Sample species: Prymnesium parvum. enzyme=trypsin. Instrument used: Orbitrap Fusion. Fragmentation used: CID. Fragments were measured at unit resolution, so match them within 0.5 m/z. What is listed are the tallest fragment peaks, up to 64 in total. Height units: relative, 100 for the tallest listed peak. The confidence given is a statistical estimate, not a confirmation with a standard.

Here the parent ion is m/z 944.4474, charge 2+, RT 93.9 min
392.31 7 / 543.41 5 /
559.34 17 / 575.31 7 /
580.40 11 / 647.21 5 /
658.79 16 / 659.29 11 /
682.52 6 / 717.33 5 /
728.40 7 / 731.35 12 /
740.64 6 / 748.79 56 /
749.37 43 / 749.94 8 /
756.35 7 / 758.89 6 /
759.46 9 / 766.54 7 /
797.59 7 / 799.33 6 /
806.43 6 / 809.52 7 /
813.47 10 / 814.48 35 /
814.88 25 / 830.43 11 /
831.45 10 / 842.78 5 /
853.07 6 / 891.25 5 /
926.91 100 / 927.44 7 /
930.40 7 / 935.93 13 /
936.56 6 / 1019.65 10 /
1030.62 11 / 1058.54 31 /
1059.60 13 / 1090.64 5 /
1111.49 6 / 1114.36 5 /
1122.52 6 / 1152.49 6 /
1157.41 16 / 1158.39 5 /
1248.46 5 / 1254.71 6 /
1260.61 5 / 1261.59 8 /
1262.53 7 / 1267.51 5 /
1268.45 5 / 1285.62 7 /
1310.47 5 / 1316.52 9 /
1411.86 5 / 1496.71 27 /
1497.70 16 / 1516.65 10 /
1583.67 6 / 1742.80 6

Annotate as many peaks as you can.
392.31,b3
575.31,a5
580.40,y5
731.35,b7
748.79,y14(2+)
766.54,y7
813.47,b8-NH3
814.48,y15(2+)
830.43,b8
1058.54,y9
1059.60,y9+i
1122.52,b10
1157.41,y10
1158.39,y10+i
1267.51,y12-H2O
1268.45,y12-H2O+i
1285.62,y12
1496.71,y14
1497.70,y14+i
1583.67,b14

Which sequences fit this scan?
FIMPNGAVYEGEFQTGK (confident)

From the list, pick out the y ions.
y5, y7, y9, y10, y12, y14 and y15.